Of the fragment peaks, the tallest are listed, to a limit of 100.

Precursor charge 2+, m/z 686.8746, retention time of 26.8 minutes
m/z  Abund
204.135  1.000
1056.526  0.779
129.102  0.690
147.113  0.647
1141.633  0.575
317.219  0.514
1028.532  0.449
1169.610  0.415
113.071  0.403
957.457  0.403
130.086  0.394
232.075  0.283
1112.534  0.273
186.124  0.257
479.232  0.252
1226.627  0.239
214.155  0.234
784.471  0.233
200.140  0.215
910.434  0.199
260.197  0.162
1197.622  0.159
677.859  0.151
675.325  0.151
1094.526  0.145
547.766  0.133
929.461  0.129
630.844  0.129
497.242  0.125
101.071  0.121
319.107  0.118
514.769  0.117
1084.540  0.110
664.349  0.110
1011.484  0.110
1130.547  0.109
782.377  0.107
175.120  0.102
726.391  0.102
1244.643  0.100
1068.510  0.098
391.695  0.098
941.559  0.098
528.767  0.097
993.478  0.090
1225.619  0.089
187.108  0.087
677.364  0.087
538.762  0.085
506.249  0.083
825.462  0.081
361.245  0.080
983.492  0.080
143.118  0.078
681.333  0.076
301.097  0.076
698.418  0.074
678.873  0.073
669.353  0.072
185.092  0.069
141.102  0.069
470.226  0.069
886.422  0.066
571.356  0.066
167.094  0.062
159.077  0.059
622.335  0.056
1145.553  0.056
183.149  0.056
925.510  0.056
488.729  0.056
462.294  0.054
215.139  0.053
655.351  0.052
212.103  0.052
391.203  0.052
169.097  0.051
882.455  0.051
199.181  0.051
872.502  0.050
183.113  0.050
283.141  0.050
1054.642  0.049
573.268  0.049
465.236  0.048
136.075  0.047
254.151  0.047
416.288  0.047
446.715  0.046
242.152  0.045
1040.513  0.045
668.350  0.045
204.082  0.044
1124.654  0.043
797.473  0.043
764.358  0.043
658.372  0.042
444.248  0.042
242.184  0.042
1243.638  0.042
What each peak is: 147.113 is y1 +K, 204.135 is y2 +G, 317.219 is y3 +I, 416.288 is y4 +V, 698.418 is y7 +PNA, 941.559 is y9 +SR, 1054.642 is y10 +L, 232.075 is b2 +(carb)-GM, 319.107 is b3 +S, 675.325 is b6 +LSR, 886.422 is b8 +PN, 957.457 is b9 +A, 479.232 is b9(2+), 1056.526 is b10 +V, 528.767 is b10(2+), 1169.610 is b11 +I, 1226.627 is b12 +G, 129.102 is y1-H2O, 130.086 is y1-NH3, 186.124 is y2-H2O, 187.108 is y2-NH3, 301.097 is b3-H2O, 470.226 is b9-H2O(2+), 204.082 is a2, 929.461 is a9, 1028.532 is a10, 212.103 is int. PN, 283.141 is int. PNA
Candidates:
1. (carb)-GMSLSRPNAVIGK: 80%

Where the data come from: The sample was taken from Equus caballus. The sample: material: embryo (conceptus). The peptides result from digestion with trypsin. Spectra were acquired by HCD fragmentation; the instrument was Q Exactive HF.